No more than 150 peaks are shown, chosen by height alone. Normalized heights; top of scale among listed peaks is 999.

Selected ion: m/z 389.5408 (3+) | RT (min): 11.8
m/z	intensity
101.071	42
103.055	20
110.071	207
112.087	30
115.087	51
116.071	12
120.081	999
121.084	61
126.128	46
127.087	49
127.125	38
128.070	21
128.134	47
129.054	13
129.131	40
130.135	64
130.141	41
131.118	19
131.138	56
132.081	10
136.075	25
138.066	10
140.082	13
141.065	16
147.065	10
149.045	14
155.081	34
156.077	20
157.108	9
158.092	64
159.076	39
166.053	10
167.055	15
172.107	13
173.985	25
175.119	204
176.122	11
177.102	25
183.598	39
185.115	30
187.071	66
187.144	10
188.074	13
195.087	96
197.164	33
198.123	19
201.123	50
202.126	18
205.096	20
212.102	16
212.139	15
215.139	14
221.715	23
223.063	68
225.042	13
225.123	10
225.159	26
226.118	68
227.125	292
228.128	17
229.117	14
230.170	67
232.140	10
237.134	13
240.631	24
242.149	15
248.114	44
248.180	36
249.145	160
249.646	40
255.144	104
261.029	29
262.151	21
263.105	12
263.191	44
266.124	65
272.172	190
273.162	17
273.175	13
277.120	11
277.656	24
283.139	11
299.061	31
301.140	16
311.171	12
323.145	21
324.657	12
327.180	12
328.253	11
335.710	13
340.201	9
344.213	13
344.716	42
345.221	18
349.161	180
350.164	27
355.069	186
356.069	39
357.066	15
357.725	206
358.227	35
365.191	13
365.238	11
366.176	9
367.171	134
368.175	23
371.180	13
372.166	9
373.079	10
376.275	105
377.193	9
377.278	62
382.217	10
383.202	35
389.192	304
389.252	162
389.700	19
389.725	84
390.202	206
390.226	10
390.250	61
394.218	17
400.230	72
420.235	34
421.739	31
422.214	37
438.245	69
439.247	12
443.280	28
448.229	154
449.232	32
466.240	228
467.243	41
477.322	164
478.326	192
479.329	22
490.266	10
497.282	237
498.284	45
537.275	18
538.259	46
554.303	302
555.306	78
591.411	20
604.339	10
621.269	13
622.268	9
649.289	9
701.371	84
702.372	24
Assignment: HGATVFGPQPR
Reliability: 99%
Formula: C52H79N17O14
Theoretical neutral mass: 1165.5992 Da
Error: +1.1 ppm
Share of listed intensity explained: 54%
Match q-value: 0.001
Protein: Large ribosomal subunit protein uL4 (rplD, A0A6P1ZE37)
Position in protein: 85-95
Protein's organism: Oceanidesulfovibrio marinus
Stretches of unproven order: H1-G2
Fragment assignments:
175.119 y1
272.172 y2
400.230 y3
497.282 y4
249.145 y4^2+
554.303 y5
277.656 y5^2+
701.371 y6
195.087 b2
266.124 b3
367.171 b4
466.240 b5
157.108 y1-H2O
158.092 y1-NH3
255.144 y2-NH3
382.217 y3-H2O
383.202 y3-NH3
240.631 y4-NH3^2+
537.275 y5-NH3
248.114 b3-H2O
349.161 b4-H2O
438.245 a5
127.087 internal GP-CO
155.081 internal GP
177.102 internal FG-CO
198.123 internal PQ-CO
201.123 internal TV
205.096 internal FG
226.118 internal PQ
283.139 internal GPQ
101.071 Q immonium
110.071 H immonium
112.087 R-NH3 immonium
120.081 F immonium
126.128 reporter ion
127.125 reporter ion
128.134 reporter ion
129.131 reporter ion
130.135 reporter ion
130.141 reporter ion
131.138 reporter ion
121.084 F immonium isotope
176.122 y1 isotope
202.126 internal TV isotope
249.646 y4^2+ isotope
273.175 y2 isotope
350.164 b4-H2O isotope
368.175 b4 isotope
439.247 a5 isotope
467.243 b5 isotope
498.284 y4 isotope
555.306 y5 isotope
702.372 y6 isotope

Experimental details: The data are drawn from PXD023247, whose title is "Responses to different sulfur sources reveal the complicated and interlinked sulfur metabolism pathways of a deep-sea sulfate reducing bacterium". Derived from Oceanidesulfovibrio marinus. A sulfate-reducing bacterium isolated from deep-sea cold seep sediment was grown in sulfate-reducing medium with different added sulfur sources (sulfate, thiosulfate, sulfite, sulfide) or incubated in situ at a cold seep versus the laboratory, and its proteome was compared by TMT-labelled quantitative proteomics. The runs are high-pH reverse-phase fractions of a pooled TMT-labelled peptide mixture. The sample: run type: fraction series; strain: CS1; material: cells. Protein digestion was performed with trypsin. The spectra come from Q Exactive Plus, and fragmentation was by HCD.